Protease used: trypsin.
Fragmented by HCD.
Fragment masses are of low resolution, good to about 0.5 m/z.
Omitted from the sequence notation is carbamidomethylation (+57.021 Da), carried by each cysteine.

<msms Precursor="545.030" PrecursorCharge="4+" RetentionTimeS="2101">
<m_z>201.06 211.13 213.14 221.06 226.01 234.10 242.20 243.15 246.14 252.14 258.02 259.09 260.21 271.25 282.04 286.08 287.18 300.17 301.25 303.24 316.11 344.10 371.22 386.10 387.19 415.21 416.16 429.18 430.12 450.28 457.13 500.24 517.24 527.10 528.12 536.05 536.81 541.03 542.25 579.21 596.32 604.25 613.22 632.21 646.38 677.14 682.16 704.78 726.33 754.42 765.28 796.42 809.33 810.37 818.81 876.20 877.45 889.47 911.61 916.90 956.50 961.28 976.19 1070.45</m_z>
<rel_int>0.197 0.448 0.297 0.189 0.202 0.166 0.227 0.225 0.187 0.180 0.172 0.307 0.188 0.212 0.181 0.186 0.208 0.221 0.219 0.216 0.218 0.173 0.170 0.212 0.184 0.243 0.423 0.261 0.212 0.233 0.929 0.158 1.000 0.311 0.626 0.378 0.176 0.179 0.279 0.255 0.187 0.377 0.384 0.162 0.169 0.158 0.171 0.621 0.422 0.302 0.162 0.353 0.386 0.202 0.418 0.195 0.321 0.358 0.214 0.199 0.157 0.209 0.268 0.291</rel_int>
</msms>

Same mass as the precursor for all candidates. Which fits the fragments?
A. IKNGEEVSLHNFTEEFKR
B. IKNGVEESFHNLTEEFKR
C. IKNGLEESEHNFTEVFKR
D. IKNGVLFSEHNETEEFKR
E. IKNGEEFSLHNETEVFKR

(A)

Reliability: 0.99
Peak identities: b12+++ at 457.13, y11++ at 704.78, b13-H2O++ at 726.33, y13++ at 818.81, y6 at 809.33, y8++ at 536.05, y9++ at 604.25, y8 at 1070.45, b5 at 542.25, b8++ at 429.18, y4 at 579.21, y3 at 450.28, b2 at 242.20, y2 at 303.24, y15++ at 911.61, y6 iso1 at 810.37, y2-NH3 at 286.08, y7 at 956.50